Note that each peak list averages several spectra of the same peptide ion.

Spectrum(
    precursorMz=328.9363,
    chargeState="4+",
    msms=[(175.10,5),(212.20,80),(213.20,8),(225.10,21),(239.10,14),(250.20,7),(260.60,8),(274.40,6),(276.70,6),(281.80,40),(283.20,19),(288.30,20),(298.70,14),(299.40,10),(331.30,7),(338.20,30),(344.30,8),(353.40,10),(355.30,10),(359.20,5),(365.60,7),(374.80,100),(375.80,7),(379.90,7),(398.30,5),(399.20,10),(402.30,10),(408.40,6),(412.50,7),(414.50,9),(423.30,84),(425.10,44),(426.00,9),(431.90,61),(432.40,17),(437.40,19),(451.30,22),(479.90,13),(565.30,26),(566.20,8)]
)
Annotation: y1 = 175.10, y2 = 288.30, y3 = 425.10, y4²⁺ = 281.80, y6²⁺ = 374.80, y7²⁺ = 431.90, b2 = 239.10, b3 = 338.20, b4 = 451.30, b5 = 565.30, b5²⁺ = 283.20, y3 iso1 = 426.00, b5 iso1 = 566.20
Sequence: THVINVSHHLR 0.99
Mods: none
Elemental formula: C57H93N21O15
Backbone bonds with an ion: 8 of 10
Taxon: Escherichia coli

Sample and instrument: Source species: Escherichia coli. MS/MS fragmentation: CID. Fragments were measured at unit resolution, so match them within 0.5 m/z.